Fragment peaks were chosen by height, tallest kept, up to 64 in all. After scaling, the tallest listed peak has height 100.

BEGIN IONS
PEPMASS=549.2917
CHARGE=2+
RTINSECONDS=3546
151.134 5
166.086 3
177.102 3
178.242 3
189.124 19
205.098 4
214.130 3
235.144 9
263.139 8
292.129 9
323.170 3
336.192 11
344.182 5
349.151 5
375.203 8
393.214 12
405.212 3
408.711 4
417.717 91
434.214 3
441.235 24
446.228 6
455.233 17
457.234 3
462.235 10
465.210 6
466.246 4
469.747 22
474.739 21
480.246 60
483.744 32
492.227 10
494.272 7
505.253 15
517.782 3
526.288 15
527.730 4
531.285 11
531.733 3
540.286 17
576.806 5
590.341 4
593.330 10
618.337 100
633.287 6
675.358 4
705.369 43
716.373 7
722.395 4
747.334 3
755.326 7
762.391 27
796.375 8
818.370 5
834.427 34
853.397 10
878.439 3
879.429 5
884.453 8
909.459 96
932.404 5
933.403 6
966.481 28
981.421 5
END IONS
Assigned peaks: 189.124 -> y2 +GL; 336.192 -> y3 +F; 393.214 -> y4 +G; 480.246 -> y5 +S; 593.330 -> y6 +I; 884.453 -> y9 +YGA; 214.130 -> b2 +GR; 434.214 -> b4 +YG; 505.253 -> b5 +A; 618.337 -> b6 +I; 705.369 -> b7 +S; 762.391 -> b8 +G; 909.459 -> b9 +F; 455.233 -> b9 2+; 966.481 -> b10 +G; 483.744 -> b10 2+; 375.203 -> y4-H2O; 462.235 -> y5-H2O; 344.182 -> b7-H2O 2+; 446.228 -> b9-H2O 2+; 474.739 -> b10-H2O 2+; 590.341 -> a6; 540.286 -> prec-H2O 2+; 177.102 -> internal GF-CO; 205.098 -> internal GF; 292.129 -> internal YGA; 349.151 -> internal SGFG; 405.212 -> internal YGAI
Rank 1: GRYGAISGFGL - 0.99
Modified residues: none; Matched intensity: 62%; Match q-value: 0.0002; Taxon: Homo sapiens; Observed mass: 1096.569 Da; Residues the ladder does not order: G1-R2, Y3-G4
Probable co-eluting peptide: EEVFQNANF (2+, m/z 549.25): 166.086 -> y1; 465.210 -> y4; 633.287 -> b5; 747.334 -> b6; 818.370 -> b7

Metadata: Taxonomy: Homo sapiens. The sample: material: CD34-enriched hematopoietic progenitor cells from mobilized blood; clinical group: benign (no hematological malignancy); extract: HLA class I peptides (W6/32 immunoaffinity); method: nano-LC-MS/MS, Orbitrap Fusion Lumos, CID, positive. These are peptides measured without any protease digest. Fragmentation type: CID.